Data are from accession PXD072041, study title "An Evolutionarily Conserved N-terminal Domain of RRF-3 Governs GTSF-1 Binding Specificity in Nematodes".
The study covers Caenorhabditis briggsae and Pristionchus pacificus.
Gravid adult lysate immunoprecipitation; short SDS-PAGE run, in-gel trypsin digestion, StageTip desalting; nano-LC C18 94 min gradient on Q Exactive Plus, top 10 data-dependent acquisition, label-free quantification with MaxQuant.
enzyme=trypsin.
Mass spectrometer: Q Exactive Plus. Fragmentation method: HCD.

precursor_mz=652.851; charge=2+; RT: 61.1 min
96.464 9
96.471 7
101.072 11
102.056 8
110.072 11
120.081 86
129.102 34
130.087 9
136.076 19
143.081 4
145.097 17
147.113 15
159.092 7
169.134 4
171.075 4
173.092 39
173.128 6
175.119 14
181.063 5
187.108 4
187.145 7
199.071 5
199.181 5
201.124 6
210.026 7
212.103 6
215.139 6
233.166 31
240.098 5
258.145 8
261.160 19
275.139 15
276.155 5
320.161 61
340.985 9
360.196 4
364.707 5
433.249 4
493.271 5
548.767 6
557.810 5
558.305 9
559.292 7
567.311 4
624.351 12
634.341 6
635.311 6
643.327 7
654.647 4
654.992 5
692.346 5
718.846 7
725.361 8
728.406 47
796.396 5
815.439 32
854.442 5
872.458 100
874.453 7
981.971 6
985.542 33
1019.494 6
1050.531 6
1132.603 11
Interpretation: TAFLGSPQQSIR
Est. probability: 99%
Runners-up: none in contention
Formula: C57H93N17O18
Theoretical neutral mass: 1303.6884 Da
Explained intensity: 63%
Cleavages seen: 6 of 11
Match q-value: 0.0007
From protein: ABC transporter domain-containing protein (WBGene00276938, A0A8R1UR32)
Protein's organism: Pristionchus pacificus
Observed mass: 1303.687 Da
Peaks accounted for: immonium Q at 101.072; immonium F at 120.081; a2 at 145.097; b2 at 173.092; SI-CO internal at 173.128; y1 at 175.119; SI internal at 201.124; FL-CO internal at 233.166; LGS internal at 258.145; FL internal at 261.160; b3 at 320.161; y6^2+ at 364.707; b4 at 433.249; y9^2+ at 493.271; y10-H2O^2+ at 557.810; b6-H2O at 559.292; y6 at 728.406; y7 at 815.439; y8-H2O at 854.442; y8 at 872.458; y9 at 985.542; y10 at 1132.603